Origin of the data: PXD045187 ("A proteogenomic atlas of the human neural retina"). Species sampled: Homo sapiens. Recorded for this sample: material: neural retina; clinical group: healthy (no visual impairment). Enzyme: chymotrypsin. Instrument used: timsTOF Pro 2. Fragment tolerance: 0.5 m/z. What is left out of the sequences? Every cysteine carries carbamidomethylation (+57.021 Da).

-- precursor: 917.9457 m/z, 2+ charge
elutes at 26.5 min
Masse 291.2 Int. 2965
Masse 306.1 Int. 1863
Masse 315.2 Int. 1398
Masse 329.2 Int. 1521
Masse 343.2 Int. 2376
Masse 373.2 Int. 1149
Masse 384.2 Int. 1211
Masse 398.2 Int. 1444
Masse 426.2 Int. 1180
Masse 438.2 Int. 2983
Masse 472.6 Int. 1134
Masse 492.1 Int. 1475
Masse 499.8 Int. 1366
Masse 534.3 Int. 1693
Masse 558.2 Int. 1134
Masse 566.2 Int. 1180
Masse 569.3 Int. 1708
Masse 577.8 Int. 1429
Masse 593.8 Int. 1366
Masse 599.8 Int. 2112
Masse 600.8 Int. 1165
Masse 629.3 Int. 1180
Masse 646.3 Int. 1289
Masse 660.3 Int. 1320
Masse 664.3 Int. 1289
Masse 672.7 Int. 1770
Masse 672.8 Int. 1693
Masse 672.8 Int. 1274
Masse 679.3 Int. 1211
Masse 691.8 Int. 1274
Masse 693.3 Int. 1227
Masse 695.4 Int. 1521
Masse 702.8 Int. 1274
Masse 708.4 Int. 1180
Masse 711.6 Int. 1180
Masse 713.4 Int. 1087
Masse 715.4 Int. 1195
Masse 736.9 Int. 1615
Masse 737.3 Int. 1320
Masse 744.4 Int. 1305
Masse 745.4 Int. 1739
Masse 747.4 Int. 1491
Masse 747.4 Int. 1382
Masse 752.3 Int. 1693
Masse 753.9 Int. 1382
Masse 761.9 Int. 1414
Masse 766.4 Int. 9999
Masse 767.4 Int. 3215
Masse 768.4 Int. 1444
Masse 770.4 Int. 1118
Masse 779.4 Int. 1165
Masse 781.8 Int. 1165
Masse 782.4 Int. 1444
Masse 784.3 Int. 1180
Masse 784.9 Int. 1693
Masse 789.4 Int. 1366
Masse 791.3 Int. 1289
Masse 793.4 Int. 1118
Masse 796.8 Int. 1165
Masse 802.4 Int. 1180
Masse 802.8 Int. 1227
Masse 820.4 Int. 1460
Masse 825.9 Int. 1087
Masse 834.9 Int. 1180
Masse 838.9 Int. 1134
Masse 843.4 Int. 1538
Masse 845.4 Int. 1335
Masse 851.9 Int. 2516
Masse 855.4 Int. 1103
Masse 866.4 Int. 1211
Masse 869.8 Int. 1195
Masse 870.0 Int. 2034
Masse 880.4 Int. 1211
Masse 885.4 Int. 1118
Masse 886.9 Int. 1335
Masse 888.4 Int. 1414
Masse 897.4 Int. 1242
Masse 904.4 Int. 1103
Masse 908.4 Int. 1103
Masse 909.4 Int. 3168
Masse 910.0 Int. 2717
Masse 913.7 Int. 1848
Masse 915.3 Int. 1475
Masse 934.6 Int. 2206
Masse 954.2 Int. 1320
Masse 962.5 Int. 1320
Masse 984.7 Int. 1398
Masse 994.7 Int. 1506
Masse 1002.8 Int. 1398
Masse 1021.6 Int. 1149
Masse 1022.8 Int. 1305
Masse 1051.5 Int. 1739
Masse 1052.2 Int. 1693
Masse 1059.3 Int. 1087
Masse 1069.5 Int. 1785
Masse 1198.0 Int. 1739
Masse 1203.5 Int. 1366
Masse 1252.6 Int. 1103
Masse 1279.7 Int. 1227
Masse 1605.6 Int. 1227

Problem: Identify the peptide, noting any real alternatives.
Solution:
  TLQPVDNSTISLQM[Oxidation]GTN (99%)

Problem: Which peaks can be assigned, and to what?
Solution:
| m/z | ion |
|---|---|
| 291.2 | y3 |
| 315.2 | a3 |
| 343.2 | b3 |
| 438.2 | y4 |
| 566.2 | y5 |
| 679.3 | y6 |
| 766.4 | y7 |
| 767.4 | y7 iso1 |
| 855.4 | b8 |
| 909.4 | parent-H2O(2+) |
| 962.5 | y9-H2O |
| 1051.5 | b10-H2O |
| 1069.5 | b10 |